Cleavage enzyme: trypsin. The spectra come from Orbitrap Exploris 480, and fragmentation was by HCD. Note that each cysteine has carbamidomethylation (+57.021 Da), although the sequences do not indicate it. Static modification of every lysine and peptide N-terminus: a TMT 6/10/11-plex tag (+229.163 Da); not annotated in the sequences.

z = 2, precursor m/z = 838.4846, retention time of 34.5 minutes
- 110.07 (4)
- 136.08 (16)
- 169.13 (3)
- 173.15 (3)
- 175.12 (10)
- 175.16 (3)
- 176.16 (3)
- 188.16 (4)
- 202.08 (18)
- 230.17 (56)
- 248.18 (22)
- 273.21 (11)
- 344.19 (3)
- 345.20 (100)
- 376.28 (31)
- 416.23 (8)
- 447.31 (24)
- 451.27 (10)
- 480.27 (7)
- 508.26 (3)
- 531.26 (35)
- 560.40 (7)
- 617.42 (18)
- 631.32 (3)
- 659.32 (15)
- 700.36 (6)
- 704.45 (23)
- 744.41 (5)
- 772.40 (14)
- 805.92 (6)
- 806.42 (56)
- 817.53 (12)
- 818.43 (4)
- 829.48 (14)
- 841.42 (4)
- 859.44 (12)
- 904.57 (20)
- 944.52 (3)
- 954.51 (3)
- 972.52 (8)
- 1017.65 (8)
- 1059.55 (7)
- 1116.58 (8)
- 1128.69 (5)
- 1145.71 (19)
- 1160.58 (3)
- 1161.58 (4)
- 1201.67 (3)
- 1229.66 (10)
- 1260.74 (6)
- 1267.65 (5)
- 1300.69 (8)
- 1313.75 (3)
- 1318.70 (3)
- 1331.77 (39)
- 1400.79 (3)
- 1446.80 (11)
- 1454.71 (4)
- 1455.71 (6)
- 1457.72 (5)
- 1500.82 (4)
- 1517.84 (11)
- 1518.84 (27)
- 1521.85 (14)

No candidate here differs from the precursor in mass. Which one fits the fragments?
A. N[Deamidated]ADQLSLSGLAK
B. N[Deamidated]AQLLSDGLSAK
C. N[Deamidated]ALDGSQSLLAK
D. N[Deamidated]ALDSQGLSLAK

Chosen: A (N[Deamidated]ADQLSLSGLAK). The counts of b and y ions that match are 22 for A, 10 for B, 10 for C and 12 for D.

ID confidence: 99%
Fragment assignments: {"230.17": "whole tag", "345.20": "b1", "376.28": "y1", "416.23": "b2", "447.31": "y2", "531.26": "b3", "560.40": "y3", "617.42": "y4", "631.32": "a4", "659.32": "b4", "704.45": "y5", "744.41": "a5", "772.40": "b5", "817.53": "y6", "829.48": "precursor-H2O++", "841.42": "b6-H2O", "859.44": "b6", "904.57": "y7", "944.52": "a7", "954.51": "b7-H2O", "972.52": "b7", "1017.65": "y8", "1059.55": "b8", "1116.58": "b9", "1128.69": "y9-NH3", "1145.71": "y9", "1201.67": "a10", "1229.66": "b10", "1260.74": "y10", "1300.69": "b11", "1331.77": "y11"}